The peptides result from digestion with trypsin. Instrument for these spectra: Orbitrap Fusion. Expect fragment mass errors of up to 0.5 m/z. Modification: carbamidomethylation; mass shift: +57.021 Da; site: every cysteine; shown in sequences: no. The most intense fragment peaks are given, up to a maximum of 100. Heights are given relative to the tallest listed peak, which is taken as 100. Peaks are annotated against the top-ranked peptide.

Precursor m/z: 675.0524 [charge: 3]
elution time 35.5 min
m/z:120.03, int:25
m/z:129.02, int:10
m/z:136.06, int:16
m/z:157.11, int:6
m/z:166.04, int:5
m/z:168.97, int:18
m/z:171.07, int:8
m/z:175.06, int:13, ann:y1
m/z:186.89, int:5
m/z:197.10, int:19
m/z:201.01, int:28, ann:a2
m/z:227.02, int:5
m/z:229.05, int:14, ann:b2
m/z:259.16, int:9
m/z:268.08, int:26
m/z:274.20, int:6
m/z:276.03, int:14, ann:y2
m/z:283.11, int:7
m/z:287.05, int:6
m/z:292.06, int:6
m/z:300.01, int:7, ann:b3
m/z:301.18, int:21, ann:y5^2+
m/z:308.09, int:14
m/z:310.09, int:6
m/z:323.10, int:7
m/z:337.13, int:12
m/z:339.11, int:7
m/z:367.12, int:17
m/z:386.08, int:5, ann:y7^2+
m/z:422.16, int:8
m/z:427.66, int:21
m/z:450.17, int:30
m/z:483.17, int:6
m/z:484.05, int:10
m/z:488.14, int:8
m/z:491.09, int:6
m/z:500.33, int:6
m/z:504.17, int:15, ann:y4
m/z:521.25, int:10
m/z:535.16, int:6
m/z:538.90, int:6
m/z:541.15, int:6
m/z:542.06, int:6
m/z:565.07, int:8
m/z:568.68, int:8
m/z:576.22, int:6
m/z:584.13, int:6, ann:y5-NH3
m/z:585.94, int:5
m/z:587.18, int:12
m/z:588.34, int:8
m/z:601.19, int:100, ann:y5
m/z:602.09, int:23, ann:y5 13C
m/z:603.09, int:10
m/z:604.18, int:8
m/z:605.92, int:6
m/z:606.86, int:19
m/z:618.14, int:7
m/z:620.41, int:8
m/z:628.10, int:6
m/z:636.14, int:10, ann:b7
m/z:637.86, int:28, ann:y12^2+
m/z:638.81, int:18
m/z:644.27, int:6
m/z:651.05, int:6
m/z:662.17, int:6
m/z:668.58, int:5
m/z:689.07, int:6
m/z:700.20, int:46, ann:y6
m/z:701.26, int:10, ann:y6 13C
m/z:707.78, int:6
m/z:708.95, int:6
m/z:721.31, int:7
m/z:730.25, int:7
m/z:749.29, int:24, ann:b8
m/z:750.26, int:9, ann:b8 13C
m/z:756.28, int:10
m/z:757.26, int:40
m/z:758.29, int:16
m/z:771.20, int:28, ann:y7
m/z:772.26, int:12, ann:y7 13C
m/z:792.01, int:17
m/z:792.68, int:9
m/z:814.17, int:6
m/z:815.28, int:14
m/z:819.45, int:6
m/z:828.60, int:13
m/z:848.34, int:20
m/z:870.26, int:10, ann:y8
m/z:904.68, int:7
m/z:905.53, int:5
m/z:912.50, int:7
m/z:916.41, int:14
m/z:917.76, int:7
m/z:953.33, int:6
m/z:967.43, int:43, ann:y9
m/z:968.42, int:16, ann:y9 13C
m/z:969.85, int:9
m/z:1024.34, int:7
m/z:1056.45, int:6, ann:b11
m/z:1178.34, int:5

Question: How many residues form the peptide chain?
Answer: It contains 20 residues.

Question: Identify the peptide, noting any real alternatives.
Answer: DIAPPAAIPPLPVAVPPMTR
ID confidence: confident

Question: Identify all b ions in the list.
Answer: b2, b3, b7, b8 and b11.

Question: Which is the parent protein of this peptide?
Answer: Epidermal growth factor receptor pathway substrate clone 15, isoform A (Eps-15, Q9W111, Drosophila melanogaster), residues 258 to 277.

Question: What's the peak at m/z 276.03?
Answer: m/z 276.03 is identified as y2, representing the last 2 residues (TR), charge 1+.